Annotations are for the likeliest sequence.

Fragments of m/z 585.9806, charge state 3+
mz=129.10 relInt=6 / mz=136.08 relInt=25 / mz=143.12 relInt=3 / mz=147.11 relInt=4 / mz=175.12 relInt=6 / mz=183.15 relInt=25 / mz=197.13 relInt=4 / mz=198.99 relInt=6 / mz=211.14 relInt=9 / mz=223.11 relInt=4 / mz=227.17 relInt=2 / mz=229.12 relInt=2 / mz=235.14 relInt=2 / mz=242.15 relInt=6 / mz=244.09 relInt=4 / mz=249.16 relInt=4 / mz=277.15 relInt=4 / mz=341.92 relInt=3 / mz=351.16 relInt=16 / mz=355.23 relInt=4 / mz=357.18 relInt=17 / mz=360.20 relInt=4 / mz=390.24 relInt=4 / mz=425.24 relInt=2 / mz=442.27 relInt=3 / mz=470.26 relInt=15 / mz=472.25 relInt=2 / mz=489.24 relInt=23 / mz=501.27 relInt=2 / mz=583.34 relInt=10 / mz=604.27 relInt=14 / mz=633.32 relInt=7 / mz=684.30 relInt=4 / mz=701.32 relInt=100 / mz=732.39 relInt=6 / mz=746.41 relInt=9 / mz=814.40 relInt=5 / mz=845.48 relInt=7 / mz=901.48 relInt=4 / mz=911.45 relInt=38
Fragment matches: y1 175.12 | y3 360.20 | y4 489.24 | y5 604.27 | y6 701.32 | y6++ 351.16 | y7 814.40 | y8 911.45 | b2 229.12 | b3 357.18 | b4 470.26 | b5 583.34 | b6 746.41 | y6-NH3 684.30 | a4 442.27 | int(PL-CO) 183.15 | int(VP) 197.13 | int(PL) 211.14 | int(LI) 227.17 | int(QL) 242.15 | int(DQ) 244.09 | int(IY-CO) 249.16 | int(IY) 277.15 | int(QLI) 355.23 | int(LIY) 390.24 | immonium Y 136.08
Leading candidate: LDQLIYVPLPDENAR
Match confidence: high, 99%
Molecular formula: C79H126N20O25
Bonds covered: 12 of 14
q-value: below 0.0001
Observed mass: 1754.920 Da
Stretches of unproven order: L1-D2, N13-A14

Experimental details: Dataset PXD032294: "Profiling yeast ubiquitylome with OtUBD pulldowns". The sample was sourced from Saccharomyces cerevisiae. Sample details: material: whole cell lysate, affinity pulldown eluate; medium: YPD; time: mid-exponential phase. The protease used was trypsin. Spectrometer: Q Exactive.